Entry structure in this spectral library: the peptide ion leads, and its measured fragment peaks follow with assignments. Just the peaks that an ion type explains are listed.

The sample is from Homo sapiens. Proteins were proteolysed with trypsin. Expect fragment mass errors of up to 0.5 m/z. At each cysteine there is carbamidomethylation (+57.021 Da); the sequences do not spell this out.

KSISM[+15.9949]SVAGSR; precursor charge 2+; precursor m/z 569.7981
1. 175.09,643 (y1)
2. 216.12,259 (b2)
3. 390.09,235 (y4)
4. 489.25,260 (y5)
5. 560.57,999 (precursor-H2O^2+)
6. 576.25,365 (y6)
7. 723.28,291 (y7)
8. 810.34,676 (y8)
9. 811.35,260 (y8 isotope)
10. 859.40,395 (b9-H2O)
11. 923.46,416 (y9)
12. 946.50,675 (b10-H2O)
13. 1010.51,665 (y10)
14. 1011.50,278 (y10 isotope)
How sure: almost certain, 99%